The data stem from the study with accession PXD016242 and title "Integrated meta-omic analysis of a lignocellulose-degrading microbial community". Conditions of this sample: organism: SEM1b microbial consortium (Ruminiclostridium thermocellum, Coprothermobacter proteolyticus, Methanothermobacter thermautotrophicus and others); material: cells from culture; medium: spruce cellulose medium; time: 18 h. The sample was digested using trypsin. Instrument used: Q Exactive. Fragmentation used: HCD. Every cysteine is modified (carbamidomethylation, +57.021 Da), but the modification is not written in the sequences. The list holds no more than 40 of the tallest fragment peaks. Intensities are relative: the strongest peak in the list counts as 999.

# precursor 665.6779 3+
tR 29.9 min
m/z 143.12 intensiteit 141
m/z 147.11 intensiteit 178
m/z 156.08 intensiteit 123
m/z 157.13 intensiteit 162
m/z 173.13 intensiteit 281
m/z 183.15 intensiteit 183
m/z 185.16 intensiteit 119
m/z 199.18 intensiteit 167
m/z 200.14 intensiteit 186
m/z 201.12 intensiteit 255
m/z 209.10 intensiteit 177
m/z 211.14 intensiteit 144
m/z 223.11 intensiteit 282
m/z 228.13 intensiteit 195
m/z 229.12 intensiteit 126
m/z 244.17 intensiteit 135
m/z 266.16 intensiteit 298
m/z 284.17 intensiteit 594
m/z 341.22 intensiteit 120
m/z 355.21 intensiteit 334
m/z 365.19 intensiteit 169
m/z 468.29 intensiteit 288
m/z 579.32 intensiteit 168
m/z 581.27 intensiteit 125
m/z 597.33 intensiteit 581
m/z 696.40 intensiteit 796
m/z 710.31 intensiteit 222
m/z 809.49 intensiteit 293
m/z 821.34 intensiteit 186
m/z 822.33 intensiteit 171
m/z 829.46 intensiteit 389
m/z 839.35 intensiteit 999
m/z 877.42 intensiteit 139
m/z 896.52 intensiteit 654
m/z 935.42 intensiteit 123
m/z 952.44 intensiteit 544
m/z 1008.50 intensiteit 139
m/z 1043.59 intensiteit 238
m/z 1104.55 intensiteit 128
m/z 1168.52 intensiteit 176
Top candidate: LNHTDEELFSLVELAHK, 99%
Modified residues: none | Molecular formula: C89H139N23O29 | Calculated mass: 1994.0109 Da | Error: +0.5 ppm | Explained intensity: 78% | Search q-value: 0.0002 | Protein: Amidohydrolase family (COPRO5265_1117, B5Y9H8) | Position in protein: 203-219 | Organism: Coprothermobacter proteolyticus | Precursor neutral mass: 1994.012 Da | Order taken from the database: L1-N2, T4-D5
What each peak is: y1 = 147.11; internal SL-CO = 173.13; a2 = 200.14; internal SL = 201.12; internal AH = 209.10; b2 = 228.13; internal VE = 229.12; y2-H2O = 266.16; y2 = 284.17; y3 = 355.21; b3 = 365.19; y4 = 468.29; y5-H2O = 579.32; b5 = 581.27; y5 = 597.33; y6 = 696.40; b6 = 710.31; y7 = 809.49; b7-H2O = 821.34; b7-NH3 = 822.33; b7 = 839.35; y8 = 896.52; b8-NH3 = 935.42; b8 = 952.44; y9 = 1043.59; b10-H2O = 1168.52